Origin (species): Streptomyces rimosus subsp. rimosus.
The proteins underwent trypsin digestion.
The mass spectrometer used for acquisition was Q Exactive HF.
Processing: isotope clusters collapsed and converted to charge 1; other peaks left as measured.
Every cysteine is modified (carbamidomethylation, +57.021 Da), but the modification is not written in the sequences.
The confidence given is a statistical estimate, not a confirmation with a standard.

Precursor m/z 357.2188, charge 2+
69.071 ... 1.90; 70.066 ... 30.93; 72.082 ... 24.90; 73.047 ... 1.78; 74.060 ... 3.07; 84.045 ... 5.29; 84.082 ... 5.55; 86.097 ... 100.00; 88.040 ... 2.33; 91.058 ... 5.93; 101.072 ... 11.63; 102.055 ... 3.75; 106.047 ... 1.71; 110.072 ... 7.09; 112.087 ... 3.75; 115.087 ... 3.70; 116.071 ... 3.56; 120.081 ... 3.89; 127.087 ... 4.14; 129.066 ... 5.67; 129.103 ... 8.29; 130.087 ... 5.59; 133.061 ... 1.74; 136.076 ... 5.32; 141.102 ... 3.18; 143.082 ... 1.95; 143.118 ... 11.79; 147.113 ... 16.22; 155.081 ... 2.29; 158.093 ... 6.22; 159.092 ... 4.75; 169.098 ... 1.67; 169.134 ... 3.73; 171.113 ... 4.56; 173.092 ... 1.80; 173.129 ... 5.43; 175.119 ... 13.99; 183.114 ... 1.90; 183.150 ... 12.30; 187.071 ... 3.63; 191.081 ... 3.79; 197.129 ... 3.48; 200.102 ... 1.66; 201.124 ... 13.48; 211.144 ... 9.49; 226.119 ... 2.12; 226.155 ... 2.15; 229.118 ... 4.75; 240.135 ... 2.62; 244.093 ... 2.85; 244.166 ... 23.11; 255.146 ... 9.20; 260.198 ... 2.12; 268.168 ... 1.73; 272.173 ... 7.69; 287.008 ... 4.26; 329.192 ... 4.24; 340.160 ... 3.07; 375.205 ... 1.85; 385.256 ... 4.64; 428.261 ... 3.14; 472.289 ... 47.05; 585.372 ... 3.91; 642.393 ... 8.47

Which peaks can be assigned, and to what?
175.119 (y1 +R) | 272.173 (y2 +P) | 385.256 (y3 +L) | 472.289 (y4 +S) | 585.372 (y5 +I) | 642.393 (y6 +G) | 129.066 (b2 +AG) | 158.093 (y1-NH3) | 255.146 (y2-NH3) | 101.072 (a2) | 143.118 (int(GI-CO)) | 171.113 (int(GI)) | 173.129 (int(IS-CO)) | 183.114 (int(IS-H2O)) | 183.150 (int(LP-CO)) | 201.124 (int(IS)) | 211.144 (int(LP)) | 70.066 (imm(P)) | 86.097 (imm(L/I)) | 112.087 (imm(R-NH3))

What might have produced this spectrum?
AGISLPR 0.99

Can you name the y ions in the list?
y1, y2, y3, y4, y5 and y6.

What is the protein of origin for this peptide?
Murein DD-endopeptidase MepH (mepH, A0ABY3Z6I6), residues 229 to 235.